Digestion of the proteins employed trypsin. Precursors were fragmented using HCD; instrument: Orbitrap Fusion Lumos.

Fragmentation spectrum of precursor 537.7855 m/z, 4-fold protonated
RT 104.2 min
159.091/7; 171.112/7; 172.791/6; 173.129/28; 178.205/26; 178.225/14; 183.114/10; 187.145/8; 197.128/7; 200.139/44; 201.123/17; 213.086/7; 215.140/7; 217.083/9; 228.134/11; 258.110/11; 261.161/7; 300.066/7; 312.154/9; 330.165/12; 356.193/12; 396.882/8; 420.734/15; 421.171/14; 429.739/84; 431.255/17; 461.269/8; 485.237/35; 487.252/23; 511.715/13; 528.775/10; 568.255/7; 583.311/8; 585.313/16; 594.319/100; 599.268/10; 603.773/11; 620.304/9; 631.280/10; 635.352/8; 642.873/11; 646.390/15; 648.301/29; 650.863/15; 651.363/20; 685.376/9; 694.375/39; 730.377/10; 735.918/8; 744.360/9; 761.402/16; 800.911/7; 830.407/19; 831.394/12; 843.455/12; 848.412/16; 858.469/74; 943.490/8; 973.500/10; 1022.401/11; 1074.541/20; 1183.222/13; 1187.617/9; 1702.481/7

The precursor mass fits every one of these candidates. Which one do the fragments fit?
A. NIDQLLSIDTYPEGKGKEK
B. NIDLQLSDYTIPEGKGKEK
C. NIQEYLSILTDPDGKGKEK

NIQEYLSILTDPDGKGKEK, listed as C. b and y ions matched in the spectrum: 4 for A, 4 for B and 17 for C.

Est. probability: 0.99
Peaks accounted for: y4 = 461.269 | y5+++ = 197.128 | y6 = 646.390 | y8 = 858.469 | y8++ = 429.739 | y9 = 973.500 | y9++ = 487.252 | y10 = 1074.541 | y11 = 1187.617 | y11++ = 594.319 | y12++ = 650.863 | y13++ = 694.375 | b2 = 228.134 | b3 = 356.193 | b4 = 485.237 | b5 = 648.301 | b7 = 848.412 | y8-H2O++ = 420.734 | y10-H2O++ = 528.775 | y11-H2O++ = 585.313 | y13-H2O++ = 685.376 | b5-NH3 = 631.280 | b6-NH3 = 744.360 | b7-H2O = 830.407 | b7-NH3 = 831.394 | b8-H2O = 943.490 | a2 = 200.139 | a5 = 620.304 | internal LS-CO = 173.129 | internal LS-H2O = 183.114 | internal LT-CO = 187.145 | internal LS = 201.123 | internal DP = 213.086 | internal LT = 215.140 | internal TD = 217.083 | internal QE = 258.110 | internal LTD-H2O = 312.154 | internal LTD = 330.165 | internal QEY = 421.171 | y12++ isotope = 651.363